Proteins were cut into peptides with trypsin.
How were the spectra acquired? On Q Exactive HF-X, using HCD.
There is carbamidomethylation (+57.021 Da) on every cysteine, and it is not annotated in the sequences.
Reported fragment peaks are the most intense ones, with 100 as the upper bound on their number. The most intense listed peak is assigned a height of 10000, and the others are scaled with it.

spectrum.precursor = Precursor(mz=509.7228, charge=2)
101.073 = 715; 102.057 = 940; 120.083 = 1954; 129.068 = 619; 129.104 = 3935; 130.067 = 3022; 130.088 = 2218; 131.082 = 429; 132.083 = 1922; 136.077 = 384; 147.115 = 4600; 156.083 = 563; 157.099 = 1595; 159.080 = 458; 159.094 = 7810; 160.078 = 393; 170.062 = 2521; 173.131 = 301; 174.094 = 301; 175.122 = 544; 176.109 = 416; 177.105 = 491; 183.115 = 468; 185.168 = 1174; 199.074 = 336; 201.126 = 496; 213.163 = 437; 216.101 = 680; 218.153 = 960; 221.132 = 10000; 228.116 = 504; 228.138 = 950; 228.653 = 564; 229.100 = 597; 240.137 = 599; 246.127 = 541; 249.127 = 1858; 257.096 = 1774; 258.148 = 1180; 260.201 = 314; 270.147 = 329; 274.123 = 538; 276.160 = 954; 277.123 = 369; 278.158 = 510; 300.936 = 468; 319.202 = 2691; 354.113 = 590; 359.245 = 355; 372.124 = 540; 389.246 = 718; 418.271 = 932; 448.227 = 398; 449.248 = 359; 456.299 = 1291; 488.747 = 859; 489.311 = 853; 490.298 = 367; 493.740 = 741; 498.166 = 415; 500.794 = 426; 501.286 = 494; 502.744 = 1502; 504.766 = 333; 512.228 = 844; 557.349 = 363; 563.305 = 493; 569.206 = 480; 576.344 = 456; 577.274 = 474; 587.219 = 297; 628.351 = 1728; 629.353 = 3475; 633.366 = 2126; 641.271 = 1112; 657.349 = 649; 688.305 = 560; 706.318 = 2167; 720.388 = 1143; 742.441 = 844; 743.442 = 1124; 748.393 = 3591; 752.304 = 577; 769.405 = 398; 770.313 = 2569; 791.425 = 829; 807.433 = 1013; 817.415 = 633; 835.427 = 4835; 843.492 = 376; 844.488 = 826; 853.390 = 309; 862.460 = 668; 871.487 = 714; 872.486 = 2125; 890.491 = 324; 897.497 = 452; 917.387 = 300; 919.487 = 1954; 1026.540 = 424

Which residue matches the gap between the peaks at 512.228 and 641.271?
That is a gap of 129.043, so it matches glutamate (E) (residue mass 129.043).

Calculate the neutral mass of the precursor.
It comes to 1017.431 Da, via (m/z − 1.00728) × 2.

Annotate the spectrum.
221.132 [a2], 147.115 [y1], 129.104 [y1-H2O], 770.313 [y6], 130.088 [y1-NH3], 706.318 [y6-CH4SO], 120.083 [imm F], 249.127 [b2], 641.271 [y5], 102.057 [imm E], 512.228 [y4], 752.304 [y6-H2O], 278.158 [y2], 577.274 [y5-CH4SO], 448.227 [y4-CH4SO], 853.390 [y7-CH4SO], 917.387 [y7]

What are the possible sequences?
TFEESM[Oxidation]MK, probability 0.90; or TFEESMM[Oxidation]K, probability 0.10
Localization is not certain.